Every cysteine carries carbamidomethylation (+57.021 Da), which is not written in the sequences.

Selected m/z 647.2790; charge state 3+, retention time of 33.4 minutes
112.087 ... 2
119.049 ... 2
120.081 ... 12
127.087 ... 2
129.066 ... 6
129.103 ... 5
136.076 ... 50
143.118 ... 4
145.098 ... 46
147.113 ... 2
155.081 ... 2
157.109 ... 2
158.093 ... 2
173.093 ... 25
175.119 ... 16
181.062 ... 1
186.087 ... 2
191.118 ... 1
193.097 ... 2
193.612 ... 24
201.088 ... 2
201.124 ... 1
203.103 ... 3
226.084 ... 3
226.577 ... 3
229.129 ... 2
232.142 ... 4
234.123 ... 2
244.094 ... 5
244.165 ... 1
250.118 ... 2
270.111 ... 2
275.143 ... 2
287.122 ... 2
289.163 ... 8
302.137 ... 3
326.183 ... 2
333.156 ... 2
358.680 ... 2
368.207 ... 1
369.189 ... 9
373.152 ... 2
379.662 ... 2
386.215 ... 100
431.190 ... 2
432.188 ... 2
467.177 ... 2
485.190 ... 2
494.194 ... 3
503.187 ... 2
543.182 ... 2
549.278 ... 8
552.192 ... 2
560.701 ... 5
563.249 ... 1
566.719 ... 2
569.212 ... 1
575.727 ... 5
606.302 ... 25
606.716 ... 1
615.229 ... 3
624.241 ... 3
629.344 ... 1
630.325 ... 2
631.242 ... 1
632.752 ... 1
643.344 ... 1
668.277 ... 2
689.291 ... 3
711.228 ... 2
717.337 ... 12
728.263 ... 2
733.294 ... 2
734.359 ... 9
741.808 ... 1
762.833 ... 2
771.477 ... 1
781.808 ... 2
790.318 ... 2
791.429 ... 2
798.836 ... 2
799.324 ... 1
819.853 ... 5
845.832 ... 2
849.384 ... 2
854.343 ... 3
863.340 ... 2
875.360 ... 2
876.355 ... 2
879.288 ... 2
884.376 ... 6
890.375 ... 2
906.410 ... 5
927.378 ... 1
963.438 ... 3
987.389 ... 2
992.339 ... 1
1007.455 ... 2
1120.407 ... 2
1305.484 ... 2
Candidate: no peptide assigned
Measured neutral mass: 1938.815 Da

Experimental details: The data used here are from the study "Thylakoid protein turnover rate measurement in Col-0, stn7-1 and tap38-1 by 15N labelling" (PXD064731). The analysed material came from Arabidopsis thaliana. Experimental condition: strain: Col-0; genotype: wild type; treatment: 15N metabolic labelling. Proteins were proteolysed with trypsin. Acquisition details: instrument Orbitrap Exploris 240, fragmentation HCD.